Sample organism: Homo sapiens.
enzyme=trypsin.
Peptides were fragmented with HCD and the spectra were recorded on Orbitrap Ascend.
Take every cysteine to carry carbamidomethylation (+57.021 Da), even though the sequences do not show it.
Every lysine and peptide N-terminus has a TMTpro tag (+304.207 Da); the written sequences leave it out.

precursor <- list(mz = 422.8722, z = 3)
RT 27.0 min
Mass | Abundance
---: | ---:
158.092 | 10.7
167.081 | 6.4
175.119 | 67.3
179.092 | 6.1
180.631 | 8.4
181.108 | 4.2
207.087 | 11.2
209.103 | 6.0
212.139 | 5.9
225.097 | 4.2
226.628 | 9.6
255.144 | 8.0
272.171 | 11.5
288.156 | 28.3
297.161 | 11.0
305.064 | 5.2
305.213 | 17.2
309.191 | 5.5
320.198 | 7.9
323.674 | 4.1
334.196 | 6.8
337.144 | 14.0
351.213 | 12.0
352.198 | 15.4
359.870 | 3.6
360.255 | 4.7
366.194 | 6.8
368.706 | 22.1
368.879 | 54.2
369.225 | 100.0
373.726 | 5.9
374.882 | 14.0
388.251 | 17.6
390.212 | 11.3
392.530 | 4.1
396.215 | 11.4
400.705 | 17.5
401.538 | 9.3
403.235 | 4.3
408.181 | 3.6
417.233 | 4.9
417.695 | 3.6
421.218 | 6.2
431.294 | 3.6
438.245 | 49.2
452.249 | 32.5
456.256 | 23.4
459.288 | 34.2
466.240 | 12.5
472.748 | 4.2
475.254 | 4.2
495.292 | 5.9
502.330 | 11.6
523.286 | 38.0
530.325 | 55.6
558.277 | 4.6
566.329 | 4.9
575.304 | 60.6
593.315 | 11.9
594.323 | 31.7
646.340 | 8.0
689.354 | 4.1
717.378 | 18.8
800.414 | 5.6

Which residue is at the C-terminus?
R, arginine.

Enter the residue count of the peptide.
It has 8 residues.

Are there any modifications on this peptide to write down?
Yes. To report: oxidation on M1 and phosphorylation on S5.

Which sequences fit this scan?
M(ox)AAHS(ph)PPR (confidence 0.99)

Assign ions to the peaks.
158.092 y1-NH3 | 175.119 y1 | 181.108 int. AH-CO | 209.103 int. AH | 225.097 y5+++ | 255.144 y2-NH3 | 272.171 y2 | 288.156 y5-H3PO4++ | 305.064 int. HS(ph) | 305.213 intact tag | 323.674 y6-H3PO4++ | 337.144 y5++ | 351.213 y3-H2O | 352.198 y3-NH3 | 366.194 b4++ | 369.225 y3 | 390.212 precursor-H3PO4+++ | 400.705 b5-H3PO4++ | 401.538 precursor-CH4SO+++ | 408.181 y7++ | 438.245 y4-H3PO4 | 452.249 b1 | 459.288 b2-CH4SO | 495.292 a2 | 523.286 b2 | 530.325 b3-CH4SO | 566.329 a3 | 575.304 y5-H3PO4 | 594.323 b3 | 646.340 y6-H3PO4 | 717.378 y7-H3PO4